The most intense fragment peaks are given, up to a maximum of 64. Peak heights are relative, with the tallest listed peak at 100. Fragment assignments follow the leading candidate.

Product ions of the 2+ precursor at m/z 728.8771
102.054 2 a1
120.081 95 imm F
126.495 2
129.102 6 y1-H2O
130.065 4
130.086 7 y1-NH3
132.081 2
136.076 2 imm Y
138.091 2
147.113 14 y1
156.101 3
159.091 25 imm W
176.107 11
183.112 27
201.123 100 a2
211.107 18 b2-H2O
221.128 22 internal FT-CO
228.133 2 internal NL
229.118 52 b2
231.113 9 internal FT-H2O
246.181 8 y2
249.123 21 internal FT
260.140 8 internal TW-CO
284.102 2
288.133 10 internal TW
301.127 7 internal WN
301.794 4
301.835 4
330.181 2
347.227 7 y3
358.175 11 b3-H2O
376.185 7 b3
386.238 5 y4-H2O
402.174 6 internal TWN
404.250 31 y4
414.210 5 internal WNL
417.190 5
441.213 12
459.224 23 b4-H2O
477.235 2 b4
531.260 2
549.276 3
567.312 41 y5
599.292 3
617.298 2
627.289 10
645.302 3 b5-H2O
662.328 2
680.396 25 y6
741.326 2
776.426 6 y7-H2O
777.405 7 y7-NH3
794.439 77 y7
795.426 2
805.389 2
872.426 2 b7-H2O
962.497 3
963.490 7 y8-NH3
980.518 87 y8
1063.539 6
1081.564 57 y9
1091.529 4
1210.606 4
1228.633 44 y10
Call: EVFTWNLYGTVK (0.99)
Modified residues: none | Chemical formula: C70H101N15O19 | Precursor mass error: -0.1 ppm | Intensity explained: 87% | Protein's organism: Sordaria macrospora | Residues the ladder does not order: E1-V2

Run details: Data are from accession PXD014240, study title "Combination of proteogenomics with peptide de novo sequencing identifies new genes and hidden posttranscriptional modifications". The sample comes from Sordaria macrospora. Sample conditions: strain: R19027 (wild type); genotype: wild type; genome: PRJNA391581; material: mycelium; time: 7 days; medium: BMM liquid medium; method: trypsin digestion, pH 8. The proteins underwent trypsin digestion.